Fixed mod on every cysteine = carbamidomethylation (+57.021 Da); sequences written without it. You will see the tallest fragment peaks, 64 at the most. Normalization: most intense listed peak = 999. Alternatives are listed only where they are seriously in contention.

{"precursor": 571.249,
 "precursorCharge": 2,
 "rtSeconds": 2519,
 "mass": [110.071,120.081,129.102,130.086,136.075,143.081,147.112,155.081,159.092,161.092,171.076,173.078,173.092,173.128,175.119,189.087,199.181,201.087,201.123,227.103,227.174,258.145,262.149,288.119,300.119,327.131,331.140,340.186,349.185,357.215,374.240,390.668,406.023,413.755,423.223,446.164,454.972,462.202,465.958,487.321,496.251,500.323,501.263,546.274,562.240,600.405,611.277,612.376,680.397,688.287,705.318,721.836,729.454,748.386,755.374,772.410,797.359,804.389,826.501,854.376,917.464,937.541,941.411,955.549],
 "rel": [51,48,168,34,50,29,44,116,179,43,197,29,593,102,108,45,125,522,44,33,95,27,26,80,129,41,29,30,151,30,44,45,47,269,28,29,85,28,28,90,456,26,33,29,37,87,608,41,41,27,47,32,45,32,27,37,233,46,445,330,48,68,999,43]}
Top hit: AESGWDFSSR (0.99)
Modifications: none | Share of listed intensity explained: 59% | Bond coverage: 8 of 9 | Source protein: Trehalase (TREH, O43280) | Species: Homo sapiens
Interpreted peaks: imm(F) = 120.081; imm(W) = 159.092; a_2 = 173.092; y_1 = 175.119; b_2 = 201.087; y_2 = 262.149; b_3 = 288.119; b_4-H2O = 327.131; int. SGW = 331.140; y_3 = 349.185; y_6-NH3++ = 390.668; int. SGWD = 446.164; y_8-H2O++ = 462.202; y_4 = 496.251; prec-H2O++ = 562.240; y_5 = 611.277; y_6 = 797.359; y_7 = 854.376; y_8 = 941.411

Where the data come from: Taxonomy: Homo sapiens. Fragmentation type: HCD.